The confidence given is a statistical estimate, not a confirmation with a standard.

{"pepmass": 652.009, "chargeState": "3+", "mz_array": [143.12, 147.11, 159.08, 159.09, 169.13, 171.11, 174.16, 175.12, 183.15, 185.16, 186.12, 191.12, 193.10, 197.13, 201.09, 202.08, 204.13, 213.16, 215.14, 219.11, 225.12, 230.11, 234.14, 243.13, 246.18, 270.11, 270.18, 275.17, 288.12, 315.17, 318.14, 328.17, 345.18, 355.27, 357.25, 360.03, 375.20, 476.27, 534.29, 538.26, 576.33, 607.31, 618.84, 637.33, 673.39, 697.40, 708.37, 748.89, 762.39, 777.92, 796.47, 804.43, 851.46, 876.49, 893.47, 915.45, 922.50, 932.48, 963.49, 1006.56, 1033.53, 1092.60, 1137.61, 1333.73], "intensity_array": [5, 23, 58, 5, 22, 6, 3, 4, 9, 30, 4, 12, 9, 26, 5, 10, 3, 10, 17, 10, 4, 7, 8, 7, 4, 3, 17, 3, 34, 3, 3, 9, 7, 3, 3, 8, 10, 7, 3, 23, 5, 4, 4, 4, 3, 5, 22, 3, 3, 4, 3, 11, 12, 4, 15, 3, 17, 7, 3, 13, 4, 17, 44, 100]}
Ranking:
#1 SAEIGYPVMLK(+57.02)AVYGGGGK: probable, 90%
Calculated mass: 1953.0030 Da
Explained intensity: 63%
Backbone bonds with an ion: 14 of 18
Source protein: Methylcrotonoyl-CoA carboxylase subunit alpha, mitochondrial (mccc-1, O45430)
Precursor neutral mass: 1953.005 Da
Assigned peaks:
1333.73 y13
159.08 b2
1137.61 y11
288.12 b3
197.13 int(PV)
538.26 y6
147.11 y1
708.37 y8
169.13 int(PV-CO)
215.14 int(EI-CO)
893.47 y9
1006.56 y10
375.20 y5
328.17 int(PVM)
243.13 int(EI)
171.11 int(IG)
143.12 int(IG-CO)
697.40 int(PVMLK(+57.02)A)
201.09 int(AE)
618.84 y12++
225.12 int(EI-H2O)
637.33 y7
186.12 y2-H2O
204.13 y2
318.14 int(GYP)
270.11 b3-H2O
748.89 y14++

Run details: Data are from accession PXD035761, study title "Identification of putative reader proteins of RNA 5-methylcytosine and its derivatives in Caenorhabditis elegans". Organism: Caenorhabditis elegans. Experimental condition: material: whole worm lysate, RNA bait pulldown; time: gravid adult; medium: NGM plates with E. coli HB101. The peptides result from digestion with trypsin. Source instrument: Q Exactive. Fragments with a clear isotope pattern were recalculated as singly charged ions.